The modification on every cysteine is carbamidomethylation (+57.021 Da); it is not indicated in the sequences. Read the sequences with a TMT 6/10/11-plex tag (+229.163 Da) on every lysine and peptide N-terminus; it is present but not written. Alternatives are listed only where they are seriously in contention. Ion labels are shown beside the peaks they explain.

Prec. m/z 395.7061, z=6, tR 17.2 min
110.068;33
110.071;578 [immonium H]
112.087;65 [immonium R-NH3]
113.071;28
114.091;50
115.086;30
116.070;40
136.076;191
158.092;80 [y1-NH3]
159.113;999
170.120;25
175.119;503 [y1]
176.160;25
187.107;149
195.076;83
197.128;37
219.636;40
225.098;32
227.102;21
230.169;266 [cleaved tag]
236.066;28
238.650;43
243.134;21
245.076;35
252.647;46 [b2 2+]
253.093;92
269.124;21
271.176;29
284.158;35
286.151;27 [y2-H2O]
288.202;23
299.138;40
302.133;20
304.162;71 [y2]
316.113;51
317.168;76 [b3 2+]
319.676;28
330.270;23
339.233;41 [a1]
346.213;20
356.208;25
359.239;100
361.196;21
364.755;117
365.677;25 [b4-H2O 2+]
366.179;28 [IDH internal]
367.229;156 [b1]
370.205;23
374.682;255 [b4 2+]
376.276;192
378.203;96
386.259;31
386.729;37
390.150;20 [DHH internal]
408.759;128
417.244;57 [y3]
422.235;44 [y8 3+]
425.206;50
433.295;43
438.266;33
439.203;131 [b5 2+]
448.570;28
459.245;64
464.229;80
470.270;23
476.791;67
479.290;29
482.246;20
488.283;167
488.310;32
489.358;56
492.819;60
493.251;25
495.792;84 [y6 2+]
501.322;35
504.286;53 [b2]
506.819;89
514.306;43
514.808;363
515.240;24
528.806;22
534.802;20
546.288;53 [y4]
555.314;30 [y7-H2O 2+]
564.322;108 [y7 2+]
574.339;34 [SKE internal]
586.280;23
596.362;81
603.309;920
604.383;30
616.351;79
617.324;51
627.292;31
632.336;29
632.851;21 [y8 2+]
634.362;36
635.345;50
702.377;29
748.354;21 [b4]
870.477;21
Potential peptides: {"HHEDEIDHHSKEIER": "secure, 99%"}
Mods: only the fixed ones | Molecular formula: C95[13C]8H159N29[15N]2O33 | Theoretical neutral mass: 2368.1926 Da | Mass error: +0.2 ppm | Explained intensity: 33% | Backbone bonds with an ion: 12 of 14 | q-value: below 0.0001 | Protein: ATPase inhibitor, mitochondrial (Atp5if1, O35143) | Residues: 73-87 | Species: Mus musculus

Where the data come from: The sample was prepared from Mus musculus. Sample conditions: strain: C57BL/6N; sex: male and female mixed in TMT set. The peptides come from proteins digested with trypsin. Acquired on Orbitrap Exploris 240 with HCD.